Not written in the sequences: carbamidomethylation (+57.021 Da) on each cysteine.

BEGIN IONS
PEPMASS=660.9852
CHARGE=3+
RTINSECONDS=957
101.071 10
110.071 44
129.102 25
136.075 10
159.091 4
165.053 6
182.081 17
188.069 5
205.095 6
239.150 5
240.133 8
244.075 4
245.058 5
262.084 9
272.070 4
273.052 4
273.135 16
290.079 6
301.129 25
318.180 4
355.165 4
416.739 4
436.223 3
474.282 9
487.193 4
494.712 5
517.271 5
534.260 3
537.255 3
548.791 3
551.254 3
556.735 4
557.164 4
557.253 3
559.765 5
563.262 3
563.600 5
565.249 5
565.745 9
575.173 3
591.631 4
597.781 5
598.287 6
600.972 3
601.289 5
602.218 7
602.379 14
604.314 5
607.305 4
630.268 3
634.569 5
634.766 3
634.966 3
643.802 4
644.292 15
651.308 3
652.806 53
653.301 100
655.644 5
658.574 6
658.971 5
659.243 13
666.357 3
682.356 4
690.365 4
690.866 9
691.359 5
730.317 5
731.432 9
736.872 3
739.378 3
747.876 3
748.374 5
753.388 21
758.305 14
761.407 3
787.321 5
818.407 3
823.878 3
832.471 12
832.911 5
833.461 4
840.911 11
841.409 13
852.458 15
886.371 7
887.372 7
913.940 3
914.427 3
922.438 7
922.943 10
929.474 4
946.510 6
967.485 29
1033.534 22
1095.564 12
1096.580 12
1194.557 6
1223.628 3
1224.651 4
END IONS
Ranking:
1. HYGEN(+0.98)GVQKDVSQRSIY (99%)
Calculated mass: 1979.9337 Da
Matched intensity: 38%
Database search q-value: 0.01
Precursor neutral mass: 1979.934 Da
Residues the ladder does not order: G3-E4, Q13-I16
Ion assignments: [(101.071, "imm Q"), (110.071, "imm H"), (136.075, "imm Y"), (182.081, "y1"), (273.135, "a2"), (301.129, "b2"), (487.193, "b4"), (556.735, "b10-NH3++"), (565.249, "b10++"), (602.218, "b5"), (659.243, "b6"), (666.357, "y5"), (690.365, "y12++"), (730.317, "a7"), (739.378, "y13-NH3++"), (747.876, "y13++"), (748.374, "y13++ 13C"), (753.388, "y6"), (758.305, "b7"), (840.911, "y15++"), (841.409, "y15++ 13C"), (852.458, "y7"), (886.371, "b8"), (887.372, "b8 13C"), (913.940, "y16-NH3++"), (922.438, "y16++"), (922.943, "y16++ 13C"), (967.485, "y8"), (1095.564, "y9"), (1223.628, "y10")]

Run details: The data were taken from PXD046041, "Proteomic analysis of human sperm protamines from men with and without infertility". Material from Homo sapiens was analysed. Conditions of this sample: material: sperm; extract: acid-extracted protamines, gel bands of protamine 1 and 2. Peptides were produced with chymotrypsin as the protease. MS used: Orbitrap Fusion Lumos.